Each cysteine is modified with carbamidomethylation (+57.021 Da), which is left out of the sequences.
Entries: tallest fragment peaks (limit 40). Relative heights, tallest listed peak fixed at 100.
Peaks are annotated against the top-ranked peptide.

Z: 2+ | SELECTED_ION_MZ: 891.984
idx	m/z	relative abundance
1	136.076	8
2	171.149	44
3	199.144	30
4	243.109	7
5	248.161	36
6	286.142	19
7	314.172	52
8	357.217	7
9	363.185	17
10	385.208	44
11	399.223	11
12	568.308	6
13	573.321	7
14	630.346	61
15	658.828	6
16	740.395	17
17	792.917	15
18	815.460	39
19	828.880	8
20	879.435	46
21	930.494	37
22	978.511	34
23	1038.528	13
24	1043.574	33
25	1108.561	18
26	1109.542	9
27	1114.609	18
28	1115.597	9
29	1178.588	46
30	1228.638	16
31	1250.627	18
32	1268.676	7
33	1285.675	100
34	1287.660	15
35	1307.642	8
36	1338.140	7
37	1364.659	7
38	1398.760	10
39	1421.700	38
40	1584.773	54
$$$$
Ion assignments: 171.149 a2, 199.144 b2, 243.109 int(GNA), 248.161 y2, 286.142 int(VDA), 314.172 b3, 363.185 y3, 385.208 b4, 399.223 int(VDAL), 568.308 b12-H2O 2+, 573.321 y5, 630.346 y6, 740.395 b8, 792.917 y16 2+, 815.460 y8, 930.494 y9, 1043.574 y10, 1114.609 y11, 1285.675 y13, 1398.760 y14
Likeliest peptide: VVDALGNAIDGKGPIDTK
Confidence in the match: high
Runners-up: -
Elemental formula: C77H131N21O27
Matched intensity: 62%
Bonds covered: 12 of 17
Order not shown by the fragments: G6-N7, G11-K12, P14-I15, T17-K18

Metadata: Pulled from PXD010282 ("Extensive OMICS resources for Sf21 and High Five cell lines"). Organisms in this study: Spodoptera frugiperda and Trichoplusia ni. Experimental condition: strain: High Five; material: cells; extract: tryptic peptides, high pH reversed-phase prefractionated; method: MaxQuant Andromeda peak list, HCD FTMS. enzyme=trypsin. The software merged each recognised isotope cluster into one peak at charge 1.